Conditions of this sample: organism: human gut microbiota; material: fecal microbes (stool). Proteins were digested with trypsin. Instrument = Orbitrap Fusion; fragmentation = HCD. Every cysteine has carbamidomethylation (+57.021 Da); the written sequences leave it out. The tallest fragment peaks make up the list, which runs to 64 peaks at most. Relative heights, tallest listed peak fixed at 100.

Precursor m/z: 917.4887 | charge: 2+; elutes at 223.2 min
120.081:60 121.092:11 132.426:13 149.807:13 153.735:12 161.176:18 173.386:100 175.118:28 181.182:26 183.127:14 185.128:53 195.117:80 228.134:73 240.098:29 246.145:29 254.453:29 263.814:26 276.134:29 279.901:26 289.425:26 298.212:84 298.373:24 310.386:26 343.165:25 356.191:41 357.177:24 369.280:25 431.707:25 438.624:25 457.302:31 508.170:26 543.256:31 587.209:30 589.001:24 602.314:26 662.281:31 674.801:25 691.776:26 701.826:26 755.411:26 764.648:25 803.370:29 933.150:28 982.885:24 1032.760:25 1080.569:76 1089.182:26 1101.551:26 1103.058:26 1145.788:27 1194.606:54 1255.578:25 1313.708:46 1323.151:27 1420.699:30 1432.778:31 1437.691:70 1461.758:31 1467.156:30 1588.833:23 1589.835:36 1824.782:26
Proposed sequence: LALVNENPLDVLFQQV and a sodium ion in place of a proton (+21.982 Da), position not fixed by the fragments [0.90]
Observed mass: 1832.963 Da
Matched peaks: {"246.145": "y2", "1080.569": "y9", "1194.606": "y10", "1437.691": "y12", "185.128": "b2", "298.212": "b3", "1101.551": "b10", "1313.708": "b12", "1588.833": "b14", "228.134": "y2-18", "356.191": "y3-18", "357.177": "y3-17", "120.081": "immonium F", "1589.835": "b14 13C"}